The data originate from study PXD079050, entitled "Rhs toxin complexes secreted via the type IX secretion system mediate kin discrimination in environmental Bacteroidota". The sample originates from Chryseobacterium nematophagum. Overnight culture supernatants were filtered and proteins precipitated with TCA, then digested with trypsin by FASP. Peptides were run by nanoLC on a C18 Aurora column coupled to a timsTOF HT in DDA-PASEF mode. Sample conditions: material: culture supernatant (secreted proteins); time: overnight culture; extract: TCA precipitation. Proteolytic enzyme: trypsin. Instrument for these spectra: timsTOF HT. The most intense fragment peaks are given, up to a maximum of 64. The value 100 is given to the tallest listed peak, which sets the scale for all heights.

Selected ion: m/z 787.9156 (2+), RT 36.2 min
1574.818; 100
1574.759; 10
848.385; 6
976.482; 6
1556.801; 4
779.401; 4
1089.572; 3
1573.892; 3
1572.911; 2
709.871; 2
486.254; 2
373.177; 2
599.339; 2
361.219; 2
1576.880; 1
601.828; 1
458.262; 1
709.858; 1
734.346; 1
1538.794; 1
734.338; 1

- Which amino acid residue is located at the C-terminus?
  It is arginine (R).

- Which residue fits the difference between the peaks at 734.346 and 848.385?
  The observed gap, 114.039, agrees with the residue mass of asparagine (N), 114.043.

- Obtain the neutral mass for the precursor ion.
  Taking the proton mass 1.00728 off the m/z and then multiplying by 2 gives 1573.817 Da.

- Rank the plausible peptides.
  GVTDIIKNNSGDSVR (0.99)

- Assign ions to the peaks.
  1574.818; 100 precursor
1574.759; 10 ?
848.385; 6 y8
976.482; 6 y9
1556.801; 4 ?
779.401; 4 precursor-NH3²⁺
1089.572; 3 y10
1573.892; 3 ?
1572.911; 2 ?
709.871; 2 y13²⁺
486.254; 2 b5
373.177; 2 b4
599.339; 2 b6
361.219; 2 y3
1576.880; 1 ?
601.828; 1 y11²⁺
458.262; 1 a5
709.858; 1 ?
734.346; 1 y7
1538.794; 1 ?
734.338; 1 ?

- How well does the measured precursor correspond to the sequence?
  m/z (calc) = 787.9103; error = +6.8 ppm.

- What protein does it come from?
  PorT family protein (D1631_10885, A0A3M7TNG6), residues 184 to 198; number of other genes with the same peptide: 1.

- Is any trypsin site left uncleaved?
  Yes, 1: after K7.